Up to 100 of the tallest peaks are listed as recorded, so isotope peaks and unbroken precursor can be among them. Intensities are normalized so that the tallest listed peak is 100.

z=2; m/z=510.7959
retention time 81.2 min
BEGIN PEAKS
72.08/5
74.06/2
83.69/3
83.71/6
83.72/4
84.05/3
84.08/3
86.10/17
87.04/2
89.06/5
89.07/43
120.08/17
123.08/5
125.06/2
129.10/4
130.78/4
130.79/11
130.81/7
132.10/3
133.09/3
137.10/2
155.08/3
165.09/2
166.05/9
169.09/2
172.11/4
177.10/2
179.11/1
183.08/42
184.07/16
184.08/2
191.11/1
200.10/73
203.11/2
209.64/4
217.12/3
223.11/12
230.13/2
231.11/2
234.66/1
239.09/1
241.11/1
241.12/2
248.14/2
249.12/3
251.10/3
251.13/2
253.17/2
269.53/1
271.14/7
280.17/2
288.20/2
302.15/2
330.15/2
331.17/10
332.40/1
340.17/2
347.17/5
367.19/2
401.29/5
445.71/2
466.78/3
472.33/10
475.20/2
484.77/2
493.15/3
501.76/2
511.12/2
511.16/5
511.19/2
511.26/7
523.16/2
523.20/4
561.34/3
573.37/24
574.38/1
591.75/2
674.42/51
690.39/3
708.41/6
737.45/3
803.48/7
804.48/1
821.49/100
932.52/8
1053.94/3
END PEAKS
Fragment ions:
74.06: imm T
84.05: imm Q-NH3
86.10: imm L/I
120.08: imm F
132.10: y1
172.11: a2
183.08: b2-NH3
184.08: b2-NH3 iso1
200.10: b2
231.11: internal FT-H2O
249.12: internal FT
288.20: y2
330.15: b3-NH3
347.17: b3
401.29: y3
472.33: y4
573.37: y5
574.38: y5 iso1
674.42: y6
803.48: y7-H2O
804.48: y7-H2O iso1
821.49: y7
932.52: y8-NH3
Best hit: AQFTTALRL
Conf.: 99%
Formula: C46H77N13O13
Monoisotopic mass: 1019.5764 Da
Share of listed intensity explained: 59%
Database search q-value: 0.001
From protein: MAU2 chromatid cohesion factor homolog (MAU2, Q9Y6X3)
Protein positions: 400-408
Taxon: Homo sapiens
Order taken from the database: A1-Q2

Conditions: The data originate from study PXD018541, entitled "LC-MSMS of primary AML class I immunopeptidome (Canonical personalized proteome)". Derived from Homo sapiens. The sample: material: leukemic blasts; clinical group: acute myeloid leukemia; extract: MHC class I peptides. Take into account that no protease digestion was applied to these peptides. The instrument used was Q Exactive HF.